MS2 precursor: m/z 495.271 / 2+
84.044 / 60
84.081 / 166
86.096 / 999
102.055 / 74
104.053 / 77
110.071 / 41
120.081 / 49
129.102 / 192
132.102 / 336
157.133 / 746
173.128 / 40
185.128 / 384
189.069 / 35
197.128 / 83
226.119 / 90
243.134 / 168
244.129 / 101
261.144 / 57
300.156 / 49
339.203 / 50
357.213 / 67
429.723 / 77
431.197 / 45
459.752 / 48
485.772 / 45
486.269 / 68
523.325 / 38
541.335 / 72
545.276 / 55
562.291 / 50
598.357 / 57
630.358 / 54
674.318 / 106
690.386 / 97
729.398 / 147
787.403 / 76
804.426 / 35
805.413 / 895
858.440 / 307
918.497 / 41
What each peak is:
* 132.102 = y1+
* 261.144 = y2+
* 562.291 = y5+
* 690.386 = y6+
* 805.413 = y7+
* 918.497 = y8+
* 459.752 = y8++
* 185.128 = b2+
* 300.156 = b3+
* 541.335 = b5+
* 598.357 = b6+
* 729.398 = b7+
* 858.440 = b8+
* 429.723 = b8++
* 243.134 = y2-H2O+
* 431.197 = y4-H2O+
* 787.403 = y7-H2O+
* 523.325 = b5-H2O+
* 157.133 = a2+
* 486.269 = prec-H2O++
* 189.069 = int(GM)
* 244.129 = int(DK)
* 357.213 = int(LDK)
* 84.044 = immonium E-H2O
* 84.081 = immonium K-NH3
* 86.096 = immonium L/I
* 102.055 = immonium E
* 104.053 = immonium M
Best candidate: ALDKIGMEI
P(correct): 0.99
Molecular formula: C43H76N10O14S; Intensity explained: 86%; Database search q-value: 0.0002; Organism: Homo sapiens

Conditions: The sample was sourced from Homo sapiens. Recorded for this sample: run type: fraction series; strain: SK-N-MC expressing HLA-A*02:01; material: cells; health: Ewing sarcoma; treatment: interferon gamma; dose: 100 IU/mL; time: 24 h; extract: HLA class I peptides (bb7.2 immunoprecipitation); fraction: 2. Note that the peptides were measured with no protease digestion. Spectra were recorded on Orbitrap Fusion using HCD fragmentation.